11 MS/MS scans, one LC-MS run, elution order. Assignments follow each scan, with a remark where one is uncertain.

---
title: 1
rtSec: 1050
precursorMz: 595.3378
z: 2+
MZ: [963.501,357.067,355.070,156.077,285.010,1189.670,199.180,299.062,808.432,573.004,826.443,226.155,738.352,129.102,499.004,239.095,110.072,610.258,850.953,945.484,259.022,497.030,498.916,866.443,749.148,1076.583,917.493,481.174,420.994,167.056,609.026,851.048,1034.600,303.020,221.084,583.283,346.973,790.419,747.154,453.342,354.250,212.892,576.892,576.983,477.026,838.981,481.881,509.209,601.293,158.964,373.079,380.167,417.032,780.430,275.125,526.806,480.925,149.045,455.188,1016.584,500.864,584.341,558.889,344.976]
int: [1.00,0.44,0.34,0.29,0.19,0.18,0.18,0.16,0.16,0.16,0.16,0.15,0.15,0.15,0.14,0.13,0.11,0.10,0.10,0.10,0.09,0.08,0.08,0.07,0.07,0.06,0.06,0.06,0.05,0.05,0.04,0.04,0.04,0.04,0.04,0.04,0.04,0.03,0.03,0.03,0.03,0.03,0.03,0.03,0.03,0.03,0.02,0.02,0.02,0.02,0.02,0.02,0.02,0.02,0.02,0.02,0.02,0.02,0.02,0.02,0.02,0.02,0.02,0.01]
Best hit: LLPKKTESHH, very high
Observed mass: 1188.661 Da
Fragment annotation:
- 156.08: y1
- 380.17: y3
- 509.21: y4
- 610.26: y5
- 738.35: y6
- 866.44: y7
- 963.50: y8
- 1076.58: y9
- 1034.60: b9
- 275.13: y2-H2O
- 945.48: y8-H2O
- 1016.58: b9-H2O
- 199.18: a2
- 1189.67: parent
- 354.25: int(PKK)
- 455.19: int(TESH)
- 584.34: int(PKKTE)
- 110.07: immonium H

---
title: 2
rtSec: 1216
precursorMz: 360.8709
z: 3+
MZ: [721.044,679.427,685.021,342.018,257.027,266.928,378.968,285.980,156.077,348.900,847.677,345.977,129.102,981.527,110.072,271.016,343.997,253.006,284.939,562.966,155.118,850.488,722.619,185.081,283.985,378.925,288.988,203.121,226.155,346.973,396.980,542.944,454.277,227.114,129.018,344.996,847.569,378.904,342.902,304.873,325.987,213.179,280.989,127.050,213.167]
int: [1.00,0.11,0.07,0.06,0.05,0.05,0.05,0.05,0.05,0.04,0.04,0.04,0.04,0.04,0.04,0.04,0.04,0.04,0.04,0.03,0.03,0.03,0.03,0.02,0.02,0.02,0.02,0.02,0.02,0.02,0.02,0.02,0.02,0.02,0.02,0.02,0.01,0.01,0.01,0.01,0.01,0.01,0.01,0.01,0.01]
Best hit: VMGNPKVKAH, high
Observed mass: 1079.591 Da
Fragment annotation:
- 156.08: y1
- 227.11: y2
- 454.28: y4
- 679.43: y6
- 850.49: y8
- 981.53: y9
- 203.12: a2
- 110.07: immonium H

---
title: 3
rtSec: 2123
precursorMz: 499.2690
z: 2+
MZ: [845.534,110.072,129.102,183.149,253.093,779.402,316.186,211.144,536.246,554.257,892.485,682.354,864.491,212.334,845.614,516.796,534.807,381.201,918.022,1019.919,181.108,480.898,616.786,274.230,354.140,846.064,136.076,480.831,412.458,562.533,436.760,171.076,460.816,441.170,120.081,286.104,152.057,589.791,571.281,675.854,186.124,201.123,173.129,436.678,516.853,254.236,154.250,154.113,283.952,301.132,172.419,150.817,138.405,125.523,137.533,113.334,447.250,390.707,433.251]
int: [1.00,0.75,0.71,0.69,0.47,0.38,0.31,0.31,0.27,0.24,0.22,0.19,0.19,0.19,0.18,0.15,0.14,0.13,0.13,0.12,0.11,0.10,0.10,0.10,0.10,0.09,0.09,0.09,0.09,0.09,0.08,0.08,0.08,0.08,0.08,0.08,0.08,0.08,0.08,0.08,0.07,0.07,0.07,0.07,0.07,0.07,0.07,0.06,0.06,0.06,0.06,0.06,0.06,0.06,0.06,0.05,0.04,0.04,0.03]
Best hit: HDTSLKPIS, high
Species: Homo sapiens | Observed mass: 996.523 Da
Fragment annotation:
- 316.19: y3
- 253.09: b2
- 354.14: b3
- 441.17: b4
- 554.26: b5
- 682.35: b6
- 779.40: b7
- 892.49: b8
- 201.12: y2-H2O
- 536.25: b5-H2O
- 381.20: b7-H2O++
- 864.49: a8
- 110.07: immonium H

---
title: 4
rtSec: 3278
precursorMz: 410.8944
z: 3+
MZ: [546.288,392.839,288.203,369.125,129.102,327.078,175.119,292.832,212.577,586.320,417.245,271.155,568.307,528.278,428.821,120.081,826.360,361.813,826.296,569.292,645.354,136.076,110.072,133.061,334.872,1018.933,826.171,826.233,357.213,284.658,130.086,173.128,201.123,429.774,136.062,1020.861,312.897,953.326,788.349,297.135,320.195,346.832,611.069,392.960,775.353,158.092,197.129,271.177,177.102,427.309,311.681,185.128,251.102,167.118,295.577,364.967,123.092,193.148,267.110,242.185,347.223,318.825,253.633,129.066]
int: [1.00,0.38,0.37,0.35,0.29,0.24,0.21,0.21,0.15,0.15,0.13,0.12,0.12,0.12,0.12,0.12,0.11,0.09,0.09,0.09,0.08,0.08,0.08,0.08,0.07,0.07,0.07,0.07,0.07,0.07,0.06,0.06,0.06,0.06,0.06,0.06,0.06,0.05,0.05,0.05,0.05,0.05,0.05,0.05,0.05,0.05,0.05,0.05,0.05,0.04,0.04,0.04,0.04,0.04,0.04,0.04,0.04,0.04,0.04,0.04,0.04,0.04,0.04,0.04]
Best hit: KIDQTVEELR, very high
Species: Homo sapiens | Observed mass: 1229.661 Da
Fragment annotation:
- 175.12: y1
- 288.20: y2
- 417.25: y3
- 546.29: y4
- 645.35: y5
- 242.19: b2
- 357.21: b3
- 586.32: b5
- 158.09: y1-NH3
- 271.18: y2-NH3
- 528.28: y4-H2O
- 568.31: b5-H2O
- 569.29: b5-NH3
- 284.66: b5-H2O++

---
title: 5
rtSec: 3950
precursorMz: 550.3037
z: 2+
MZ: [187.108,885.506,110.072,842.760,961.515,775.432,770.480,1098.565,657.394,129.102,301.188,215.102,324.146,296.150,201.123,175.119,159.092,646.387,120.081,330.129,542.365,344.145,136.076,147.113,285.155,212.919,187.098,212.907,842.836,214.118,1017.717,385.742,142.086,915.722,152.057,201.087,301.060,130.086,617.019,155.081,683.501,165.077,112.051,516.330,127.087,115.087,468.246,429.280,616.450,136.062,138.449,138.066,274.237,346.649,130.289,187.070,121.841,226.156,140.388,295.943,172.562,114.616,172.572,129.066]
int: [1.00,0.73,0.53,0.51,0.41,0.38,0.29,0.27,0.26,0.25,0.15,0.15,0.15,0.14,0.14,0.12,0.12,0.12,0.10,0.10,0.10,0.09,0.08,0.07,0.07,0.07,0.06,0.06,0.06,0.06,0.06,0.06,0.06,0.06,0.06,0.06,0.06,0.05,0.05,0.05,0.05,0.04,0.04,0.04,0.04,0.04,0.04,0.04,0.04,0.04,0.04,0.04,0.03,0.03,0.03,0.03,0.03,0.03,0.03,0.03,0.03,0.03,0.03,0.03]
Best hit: DVDLDLKGPK, very high
Species: Homo sapiens | Observed mass: 1098.593 Da
Fragment annotation:
- 147.11: y1
- 301.19: y3
- 429.28: y4
- 542.37: y5
- 657.39: y6
- 770.48: y7
- 385.74: y7++
- 885.51: y8
- 215.10: b2
- 330.13: b3
- 129.10: y1-H2O
- 130.09: y1-NH3
- 226.16: y2-H2O
- 468.25: b9-H2O++
- 187.11: a2
- 344.15: int(DLD)

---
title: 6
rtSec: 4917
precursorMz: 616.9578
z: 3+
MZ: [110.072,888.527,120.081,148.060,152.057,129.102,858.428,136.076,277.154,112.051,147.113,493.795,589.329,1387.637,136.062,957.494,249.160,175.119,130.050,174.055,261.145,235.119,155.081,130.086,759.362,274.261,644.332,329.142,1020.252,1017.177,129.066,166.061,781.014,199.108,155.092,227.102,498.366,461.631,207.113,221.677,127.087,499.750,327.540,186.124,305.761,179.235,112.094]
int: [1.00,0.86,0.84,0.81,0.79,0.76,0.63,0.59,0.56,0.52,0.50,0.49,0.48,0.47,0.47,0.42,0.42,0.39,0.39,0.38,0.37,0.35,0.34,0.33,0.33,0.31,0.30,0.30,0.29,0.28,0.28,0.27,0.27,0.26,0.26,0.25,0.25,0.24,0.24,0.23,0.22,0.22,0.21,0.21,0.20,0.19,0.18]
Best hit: no peptide assigned
Observed mass: 1847.852 Da

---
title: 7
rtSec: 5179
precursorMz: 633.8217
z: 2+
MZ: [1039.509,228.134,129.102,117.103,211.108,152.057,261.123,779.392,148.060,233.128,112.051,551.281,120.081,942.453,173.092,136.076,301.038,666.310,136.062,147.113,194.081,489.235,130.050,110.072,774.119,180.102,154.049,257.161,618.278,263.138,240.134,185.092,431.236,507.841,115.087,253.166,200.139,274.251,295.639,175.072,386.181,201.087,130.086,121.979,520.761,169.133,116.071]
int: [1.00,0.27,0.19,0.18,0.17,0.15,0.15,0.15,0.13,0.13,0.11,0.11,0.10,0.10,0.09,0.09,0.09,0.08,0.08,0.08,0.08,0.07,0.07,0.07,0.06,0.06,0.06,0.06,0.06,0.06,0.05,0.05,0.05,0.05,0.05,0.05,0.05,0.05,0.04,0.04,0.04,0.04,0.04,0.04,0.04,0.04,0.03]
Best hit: VQPYLDEFQK, very high
Species: Bos taurus | Observed mass: 1265.629 Da
Fragment annotation:
- 147.11: y1
- 551.28: y4
- 666.31: y5
- 779.39: y6
- 942.45: y7
- 1039.51: y8
- 228.13: b2
- 129.10: y1-H2O
- 130.09: y1-NH3
- 257.16: y2-H2O
- 211.11: b2-NH3
- 200.14: a2
- 233.13: int(PY-CO)
- 261.12: int(PY)
- 489.24: int(PYLD)
- 618.28: int(PYLDE)
- 120.08: immonium F
- 136.08: immonium Y

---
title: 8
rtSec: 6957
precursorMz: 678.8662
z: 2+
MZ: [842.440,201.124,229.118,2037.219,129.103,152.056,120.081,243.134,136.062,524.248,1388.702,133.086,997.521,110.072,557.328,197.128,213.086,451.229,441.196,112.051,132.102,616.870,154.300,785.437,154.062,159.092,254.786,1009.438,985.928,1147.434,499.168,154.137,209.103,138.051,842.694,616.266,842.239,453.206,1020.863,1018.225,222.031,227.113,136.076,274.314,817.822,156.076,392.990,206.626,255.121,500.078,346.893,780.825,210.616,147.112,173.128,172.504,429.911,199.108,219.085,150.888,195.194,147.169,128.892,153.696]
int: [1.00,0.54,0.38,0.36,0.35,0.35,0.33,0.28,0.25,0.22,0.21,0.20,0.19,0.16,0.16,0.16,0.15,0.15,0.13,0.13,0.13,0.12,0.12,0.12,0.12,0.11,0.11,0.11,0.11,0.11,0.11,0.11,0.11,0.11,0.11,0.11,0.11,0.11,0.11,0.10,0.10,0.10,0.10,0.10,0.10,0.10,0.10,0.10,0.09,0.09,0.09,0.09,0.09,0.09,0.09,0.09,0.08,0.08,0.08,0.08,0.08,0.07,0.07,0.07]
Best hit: unidentified
Observed mass: 1355.718 Da

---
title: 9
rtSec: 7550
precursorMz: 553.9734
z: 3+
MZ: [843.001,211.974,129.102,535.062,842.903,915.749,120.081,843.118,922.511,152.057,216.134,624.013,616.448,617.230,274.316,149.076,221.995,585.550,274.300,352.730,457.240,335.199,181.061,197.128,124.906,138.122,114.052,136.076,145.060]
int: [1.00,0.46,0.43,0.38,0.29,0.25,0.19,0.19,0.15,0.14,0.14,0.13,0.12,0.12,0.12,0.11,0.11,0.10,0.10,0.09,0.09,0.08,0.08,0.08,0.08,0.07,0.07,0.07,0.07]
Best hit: not identified
Observed mass: 1658.898 Da

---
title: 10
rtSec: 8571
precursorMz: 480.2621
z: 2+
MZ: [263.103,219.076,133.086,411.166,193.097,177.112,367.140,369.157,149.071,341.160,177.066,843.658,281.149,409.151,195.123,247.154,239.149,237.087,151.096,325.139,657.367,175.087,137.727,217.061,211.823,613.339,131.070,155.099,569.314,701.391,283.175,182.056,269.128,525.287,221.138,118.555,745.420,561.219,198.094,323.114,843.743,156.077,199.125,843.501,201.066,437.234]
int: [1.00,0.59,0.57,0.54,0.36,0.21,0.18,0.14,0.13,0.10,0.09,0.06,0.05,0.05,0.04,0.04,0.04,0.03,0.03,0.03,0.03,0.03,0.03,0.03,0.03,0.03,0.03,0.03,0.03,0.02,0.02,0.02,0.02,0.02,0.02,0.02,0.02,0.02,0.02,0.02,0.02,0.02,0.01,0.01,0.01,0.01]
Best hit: no confident match
Observed mass: 958.510 Da

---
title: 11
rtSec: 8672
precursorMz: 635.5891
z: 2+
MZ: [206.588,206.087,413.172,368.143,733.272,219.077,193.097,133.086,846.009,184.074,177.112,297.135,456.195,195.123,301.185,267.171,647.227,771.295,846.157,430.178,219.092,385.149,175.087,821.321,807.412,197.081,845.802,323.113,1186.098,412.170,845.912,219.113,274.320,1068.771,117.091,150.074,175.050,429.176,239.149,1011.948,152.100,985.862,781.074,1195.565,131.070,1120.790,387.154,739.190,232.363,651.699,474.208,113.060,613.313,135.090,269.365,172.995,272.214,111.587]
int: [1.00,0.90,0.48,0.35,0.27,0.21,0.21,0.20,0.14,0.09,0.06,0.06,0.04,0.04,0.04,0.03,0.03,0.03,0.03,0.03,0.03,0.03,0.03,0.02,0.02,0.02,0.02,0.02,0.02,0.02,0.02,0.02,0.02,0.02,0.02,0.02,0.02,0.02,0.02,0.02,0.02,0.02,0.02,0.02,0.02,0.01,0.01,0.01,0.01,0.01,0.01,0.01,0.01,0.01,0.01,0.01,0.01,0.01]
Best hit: no confident match
Observed mass: 1269.164 Da

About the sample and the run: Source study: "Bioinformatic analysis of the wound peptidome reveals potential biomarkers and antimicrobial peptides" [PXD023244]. Species: Homo sapiens. A protease was not used on the sample before the peptides were measured.